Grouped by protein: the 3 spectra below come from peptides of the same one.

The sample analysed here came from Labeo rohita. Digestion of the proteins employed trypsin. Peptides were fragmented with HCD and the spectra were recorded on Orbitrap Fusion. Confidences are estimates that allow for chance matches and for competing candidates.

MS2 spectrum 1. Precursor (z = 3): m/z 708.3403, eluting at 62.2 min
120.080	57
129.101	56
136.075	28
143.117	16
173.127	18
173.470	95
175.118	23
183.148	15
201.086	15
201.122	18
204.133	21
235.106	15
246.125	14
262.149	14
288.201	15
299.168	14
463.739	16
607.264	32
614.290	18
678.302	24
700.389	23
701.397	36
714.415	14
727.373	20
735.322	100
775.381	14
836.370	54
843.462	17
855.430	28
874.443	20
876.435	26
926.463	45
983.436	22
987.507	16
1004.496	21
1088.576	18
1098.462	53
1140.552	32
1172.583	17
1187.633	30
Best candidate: LYHAELQAVDFTGASEESR 99%
Annotation: immonium F 120.08 | immonium Y 136.08 | y1 175.12 | internal AE 201.09 | y2 262.15 | internal QAV 299.17 | b8++ 463.74 | y5 607.26 | b5 614.29 | y6 678.30 | b6 727.37 | y7 735.32 | y8 836.37 | b7 855.43 | b8 926.46 | y9 983.44 | y10 1098.46 | b10 1140.55

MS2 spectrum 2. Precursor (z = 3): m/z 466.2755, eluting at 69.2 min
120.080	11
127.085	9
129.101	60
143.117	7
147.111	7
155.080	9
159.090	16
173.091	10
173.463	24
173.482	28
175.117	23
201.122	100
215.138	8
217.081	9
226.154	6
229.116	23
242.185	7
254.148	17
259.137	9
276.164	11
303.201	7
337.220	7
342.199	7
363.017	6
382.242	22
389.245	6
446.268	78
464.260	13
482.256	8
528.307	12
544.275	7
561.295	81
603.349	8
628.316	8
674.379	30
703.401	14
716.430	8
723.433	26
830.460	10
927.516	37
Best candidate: DLLKPGVIDGLTR 99%
Annotation: internal PG-CO 127.09 | internal PG 155.08 | y1 175.12 | a2 201.12 | internal LT 215.14 | internal KP 226.15 | b2 229.12 | internal LK 242.19 | internal PGV 254.15 | y2-NH3 259.14 | y2 276.16 | b3 342.20 | internal KPGV 382.24 | y3 389.25 | y4 446.27 | y9++ 464.26 | internal PGVID 482.26 | y10++ 528.31 | y5 561.30 | y6 674.38 | b7 723.43 | y8 830.46 | y9 927.52

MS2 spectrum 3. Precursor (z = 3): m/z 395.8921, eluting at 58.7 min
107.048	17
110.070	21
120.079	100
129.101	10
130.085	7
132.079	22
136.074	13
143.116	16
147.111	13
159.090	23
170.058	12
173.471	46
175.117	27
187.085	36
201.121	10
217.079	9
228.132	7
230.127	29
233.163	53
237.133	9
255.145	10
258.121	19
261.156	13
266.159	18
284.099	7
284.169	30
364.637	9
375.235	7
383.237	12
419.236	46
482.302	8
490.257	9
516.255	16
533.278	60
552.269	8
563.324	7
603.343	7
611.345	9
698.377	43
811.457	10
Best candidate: GGLFLSEVVHK 99%
Annotation: immonium H 110.07 | immonium F 120.08 | y1-H2O 129.10 | y1-NH3 130.09 | y1 147.11 | b3 228.13 | y2-H2O 266.16 | y2 284.17 | y3 383.24 | y4 482.30 | y5 611.35 | y6 698.38 | y7 811.46

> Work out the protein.
Leukocyte elastase inhibitor (ROHU_020621, A0A498NBE7).

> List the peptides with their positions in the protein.
LYHAELQAVDFTGASEESR (111-129), DLLKPGVIDGLTR (146-158), GGLFLSEVVHK (312-322).

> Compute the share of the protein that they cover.
Residues covered: 43; residues in the protein: 380; coverage: 11%.